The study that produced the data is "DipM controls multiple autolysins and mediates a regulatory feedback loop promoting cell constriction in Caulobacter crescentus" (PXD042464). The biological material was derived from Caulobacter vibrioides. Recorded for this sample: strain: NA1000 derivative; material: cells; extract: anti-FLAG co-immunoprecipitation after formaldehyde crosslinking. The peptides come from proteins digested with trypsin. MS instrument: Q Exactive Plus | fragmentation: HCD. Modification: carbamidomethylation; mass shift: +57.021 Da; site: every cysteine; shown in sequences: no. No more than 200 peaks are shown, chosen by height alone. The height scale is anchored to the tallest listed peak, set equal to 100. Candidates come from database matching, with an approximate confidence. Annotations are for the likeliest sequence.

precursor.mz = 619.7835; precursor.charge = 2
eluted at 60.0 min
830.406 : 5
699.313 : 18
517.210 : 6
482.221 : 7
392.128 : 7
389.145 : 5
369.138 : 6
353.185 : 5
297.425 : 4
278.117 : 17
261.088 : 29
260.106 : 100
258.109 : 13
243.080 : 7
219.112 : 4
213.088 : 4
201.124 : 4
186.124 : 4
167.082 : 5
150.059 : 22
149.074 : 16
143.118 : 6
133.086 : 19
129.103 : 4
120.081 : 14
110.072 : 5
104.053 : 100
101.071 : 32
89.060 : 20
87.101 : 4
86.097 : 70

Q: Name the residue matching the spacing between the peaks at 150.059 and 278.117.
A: Subtraction gives 128.058, which matches the residue mass of glutamine (Q) (128.059).

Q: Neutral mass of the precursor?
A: (m/z − 1.00728) × 2 = 1237.552 Da.

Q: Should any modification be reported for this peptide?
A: No reportable modification.

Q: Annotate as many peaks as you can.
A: 150.059 y1 +M, 278.117 y2 +Q, 260.106 b2 +MQ, 389.145 b3 +E, 517.210 b5 +GA, 830.406 b8 +LSL, 261.088 y2-NH3, 392.128 y3-NH3, 243.080 b2-NH3, 699.313 b7-H2O, 201.124 LS internal, 258.109 QE internal, 86.097 imm. L/I, 101.071 imm. Q, 104.053 imm. M, 87.101 imm. L/I isotope

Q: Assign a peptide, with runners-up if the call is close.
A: {"MQEGALSLMQM": "99%"}

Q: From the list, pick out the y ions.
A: y1 and y2.